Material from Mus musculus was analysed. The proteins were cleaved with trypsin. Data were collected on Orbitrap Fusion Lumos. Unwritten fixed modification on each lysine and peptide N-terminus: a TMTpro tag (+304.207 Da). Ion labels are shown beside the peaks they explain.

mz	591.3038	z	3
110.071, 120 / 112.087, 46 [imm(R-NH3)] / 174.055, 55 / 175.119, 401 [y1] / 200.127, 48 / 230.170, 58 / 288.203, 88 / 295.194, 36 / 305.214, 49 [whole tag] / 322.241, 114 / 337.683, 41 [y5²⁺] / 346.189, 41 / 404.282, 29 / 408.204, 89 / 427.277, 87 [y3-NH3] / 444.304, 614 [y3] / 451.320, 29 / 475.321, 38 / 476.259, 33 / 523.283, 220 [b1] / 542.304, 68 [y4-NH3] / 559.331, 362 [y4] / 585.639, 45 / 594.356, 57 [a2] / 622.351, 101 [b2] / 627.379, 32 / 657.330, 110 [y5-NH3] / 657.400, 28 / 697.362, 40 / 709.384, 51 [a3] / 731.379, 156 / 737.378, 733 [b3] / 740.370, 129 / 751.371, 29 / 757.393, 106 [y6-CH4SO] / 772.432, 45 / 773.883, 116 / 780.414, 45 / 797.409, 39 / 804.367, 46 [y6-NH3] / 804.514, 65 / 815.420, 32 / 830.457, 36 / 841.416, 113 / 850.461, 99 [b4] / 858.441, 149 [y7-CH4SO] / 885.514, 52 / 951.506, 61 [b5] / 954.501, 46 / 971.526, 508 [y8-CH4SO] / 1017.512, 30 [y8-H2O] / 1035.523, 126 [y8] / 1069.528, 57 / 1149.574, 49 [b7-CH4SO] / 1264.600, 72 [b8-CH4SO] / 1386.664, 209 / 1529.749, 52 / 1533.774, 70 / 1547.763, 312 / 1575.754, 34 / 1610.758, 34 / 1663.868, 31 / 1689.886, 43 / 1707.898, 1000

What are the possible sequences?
{"W[Dioxidation]VDLTM[Oxidation]DDIRR": "90%"}

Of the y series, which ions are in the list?
y1, y3, y4, y5 and y8.

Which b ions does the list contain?
b1, b2, b3, b4 and b5.

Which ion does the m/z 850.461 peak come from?
m/z 850.461 represents b4, namely the first 4 residues (WVDL), charge 1+.